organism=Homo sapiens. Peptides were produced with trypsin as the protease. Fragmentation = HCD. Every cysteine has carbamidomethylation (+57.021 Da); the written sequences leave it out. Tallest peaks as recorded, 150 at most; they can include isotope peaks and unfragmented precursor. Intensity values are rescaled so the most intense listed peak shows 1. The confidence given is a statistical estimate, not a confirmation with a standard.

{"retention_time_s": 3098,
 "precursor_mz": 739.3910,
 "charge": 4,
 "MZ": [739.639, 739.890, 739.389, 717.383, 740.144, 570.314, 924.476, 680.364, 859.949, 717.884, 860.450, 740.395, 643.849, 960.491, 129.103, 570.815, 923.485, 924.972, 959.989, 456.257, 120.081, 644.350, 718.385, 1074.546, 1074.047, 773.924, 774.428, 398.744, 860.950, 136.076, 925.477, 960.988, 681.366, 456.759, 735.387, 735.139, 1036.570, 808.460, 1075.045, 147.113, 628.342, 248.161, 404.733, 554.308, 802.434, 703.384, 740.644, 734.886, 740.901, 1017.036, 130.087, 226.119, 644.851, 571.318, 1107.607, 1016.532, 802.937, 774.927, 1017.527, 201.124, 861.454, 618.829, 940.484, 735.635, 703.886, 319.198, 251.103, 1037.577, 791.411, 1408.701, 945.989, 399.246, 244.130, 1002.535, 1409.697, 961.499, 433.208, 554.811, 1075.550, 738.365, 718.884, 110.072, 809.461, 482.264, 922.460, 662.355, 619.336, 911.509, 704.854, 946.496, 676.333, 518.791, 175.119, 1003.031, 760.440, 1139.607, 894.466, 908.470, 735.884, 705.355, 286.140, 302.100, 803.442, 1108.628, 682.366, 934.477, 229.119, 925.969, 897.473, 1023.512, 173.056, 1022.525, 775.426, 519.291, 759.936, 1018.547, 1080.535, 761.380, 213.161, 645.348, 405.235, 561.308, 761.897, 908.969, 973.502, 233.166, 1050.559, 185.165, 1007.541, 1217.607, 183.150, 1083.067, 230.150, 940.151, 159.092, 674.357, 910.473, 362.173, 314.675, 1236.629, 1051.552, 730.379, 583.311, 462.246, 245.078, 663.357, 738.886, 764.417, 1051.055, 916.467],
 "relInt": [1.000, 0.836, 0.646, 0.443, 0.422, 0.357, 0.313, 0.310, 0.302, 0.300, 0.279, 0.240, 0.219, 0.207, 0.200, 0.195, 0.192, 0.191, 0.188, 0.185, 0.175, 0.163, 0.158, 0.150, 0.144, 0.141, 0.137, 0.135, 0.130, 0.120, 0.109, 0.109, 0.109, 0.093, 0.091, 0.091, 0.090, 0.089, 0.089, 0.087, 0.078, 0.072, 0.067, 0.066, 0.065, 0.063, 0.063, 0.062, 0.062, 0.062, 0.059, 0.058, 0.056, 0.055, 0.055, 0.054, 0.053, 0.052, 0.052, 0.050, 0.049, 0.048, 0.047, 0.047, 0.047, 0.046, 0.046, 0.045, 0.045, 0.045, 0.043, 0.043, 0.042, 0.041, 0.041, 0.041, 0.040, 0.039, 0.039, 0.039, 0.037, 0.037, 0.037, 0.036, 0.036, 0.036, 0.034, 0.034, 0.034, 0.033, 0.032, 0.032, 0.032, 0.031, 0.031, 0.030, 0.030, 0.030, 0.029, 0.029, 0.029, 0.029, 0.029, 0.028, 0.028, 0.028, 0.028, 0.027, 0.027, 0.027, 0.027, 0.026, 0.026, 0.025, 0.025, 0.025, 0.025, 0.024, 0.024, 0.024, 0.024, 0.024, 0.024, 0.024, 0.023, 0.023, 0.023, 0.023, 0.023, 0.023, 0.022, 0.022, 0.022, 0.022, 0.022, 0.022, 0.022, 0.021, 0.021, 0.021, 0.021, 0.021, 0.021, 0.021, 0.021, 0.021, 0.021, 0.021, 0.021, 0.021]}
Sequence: RVLRGVDDLDFFIGDEAIDKPTYATK, probability 99%
PTMs: none; Cleavages seen: 18 of 25; Source protein: Actin-related protein 3B (ACTR3B, Q9P1U1); Taxon: Homo sapiens
Annotated peaks: 739.639 parent(4+) isotope, 739.890 parent(4+) 2nd isotope, 739.389 parent(4+), 717.383 b12(2+), 740.144 parent(4+) 3rd isotope, 570.314 b10(2+), 924.476 b16(2+), 680.364 y6, 859.949 b15(2+), 717.884 b12(2+) isotope, 860.450 b15(2+) isotope, 643.849 b11(2+), 960.491 b17(2+) isotope, 129.103 y1-18, 570.815 b10(2+) isotope, 923.485 y8, 924.972 b16(2+) isotope, 959.989 b17(2+), 456.257 b8(2+), 120.081 imm F, 644.350 b11(2+) isotope, 718.385 b12(2+) 2nd isotope, 1074.546 b19(2+) isotope, 1074.047 b19(2+), 773.924 b13(2+), 774.428 b13(2+) isotope, 398.744 b7(2+), 860.950 b15(2+) 2nd isotope, 136.076 imm Y, 925.477 b16(2+) 2nd isotope, 960.988 b17(2+) 2nd isotope, 681.366 y6 isotope, 456.759 b8(2+) isotope, 735.387 parent-17(4+) isotope, 735.139 parent-17(4+), 1036.570 y9, 808.460 y7, 1075.045 b19(2+) 2nd isotope, 147.113 y1, 248.161 y2, 404.733 y7(2+), 554.308 y10(2+), 802.434 b14(2+), 734.886 parent-18(4+), 1017.036 b18(2+) isotope, 130.087 y1-17, 644.851 b11(2+) 2nd isotope, 571.318 b10(2+) 2nd isotope, 1107.607 y10, 1016.532 b18(2+), 802.937 b14(2+) isotope, 774.927 b13(2+) 2nd isotope, 201.124 int DL-28, 861.454 b15(2+) 3rd isotope, 618.829 y11(2+), 735.635 parent-17(4+) 2nd isotope, 319.198 y3, 1037.577 y9 isotope, 791.411 b21(3+), 1408.701 y13, 399.246 b7(2+) isotope, 244.130 int DK, 1409.697 y13 isotope, 961.499 b17(2+) 3rd isotope, 433.208 int FIGD, 554.811 y10(2+) isotope, 1075.550 b19(2+) 3rd isotope, 718.884 b12(2+) 3rd isotope, 809.461 y7 isotope, 482.264 y4, 662.355 y6-18, 619.336 y11(2+) isotope, 911.509 b8, 704.854 y13(2+), 518.791 y9(2+), 908.470 y16(2+), 735.884 parent-17(4+) 3rd isotope, 705.355 y13(2+) isotope, 286.140 int IGD, 302.100 int GDE, 803.442 b14(2+) 2nd isotope, 682.366 y6 2nd isotope, 229.119 int DL, 173.056 int GD, 1022.525 y18(2+), 775.426 b13(2+) 3rd isotope, 519.291 y9(2+) isotope, 213.161 int VL, 645.348 b11(2+) 3rd isotope, 405.235 y7(2+) isotope, 561.308 b10-18(2+), 908.969 y16(2+) isotope, 185.165 int VL-28, 230.150 y2-18, 362.173 int PTY, 583.311 y5, 462.246 y8(2+), 245.078 int DE, 663.357 y6-18 isotope